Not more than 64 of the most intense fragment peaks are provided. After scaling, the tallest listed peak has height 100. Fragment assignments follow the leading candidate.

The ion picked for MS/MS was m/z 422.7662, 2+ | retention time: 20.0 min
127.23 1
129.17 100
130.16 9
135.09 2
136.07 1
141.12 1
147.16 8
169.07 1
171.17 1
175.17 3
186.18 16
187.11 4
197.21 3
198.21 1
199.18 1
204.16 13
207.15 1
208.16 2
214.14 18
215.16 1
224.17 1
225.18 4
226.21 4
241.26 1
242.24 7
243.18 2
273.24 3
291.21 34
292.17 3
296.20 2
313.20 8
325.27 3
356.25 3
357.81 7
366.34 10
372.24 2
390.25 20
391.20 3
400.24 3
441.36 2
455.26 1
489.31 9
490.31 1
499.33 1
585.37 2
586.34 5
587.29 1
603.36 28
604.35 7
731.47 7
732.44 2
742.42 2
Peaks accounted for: 129.17 [y1-H2O]; 291.21 [y3]; 603.36 [y6]; 390.25 [y4]; 214.14 [a2]; 186.18 [y2-H2O]; 204.16 [y2]; 366.34 [y7++]; 489.31 [y5]; 147.16 [y1]; 731.47 [y7]; 604.35 [y6 isotope]; 242.24 [b2]; 586.34 [y6-NH3]; 225.18 [b2-NH3]; 391.20 [y4 isotope]; 356.25 [b3]; 273.24 [y3-H2O]; 732.44 [y7 isotope]; 372.24 [y4-H2O]; 587.29 [y6-NH3 isotope]; 490.31 [y5 isotope]
Possible identities:
- LKNVVSGK (prob. 99%)
Modifications: none
Formula: C37H69N11O11
Theoretical neutral mass: 843.5178 Da
Explained intensity: 80%
Cleavages seen: 7 of 7
From protein: Elongation factor P (efp, A0QWR4)
Residues: 41-48
Protein's organism: Mycolicibacterium smegmatis
Observed mass: 843.518 Da

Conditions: Taxonomy: Mycolicibacterium smegmatis. Conditions of this sample: material: whole cells; medium: Middlebrook 7H9; time: mid-exponential phase (OD600 0.8); genotype: wild type. The protease used was trypsin. MS/MS acquired on Orbitrap Fusion. Fragment masses are of low resolution, good to about 0.5 m/z.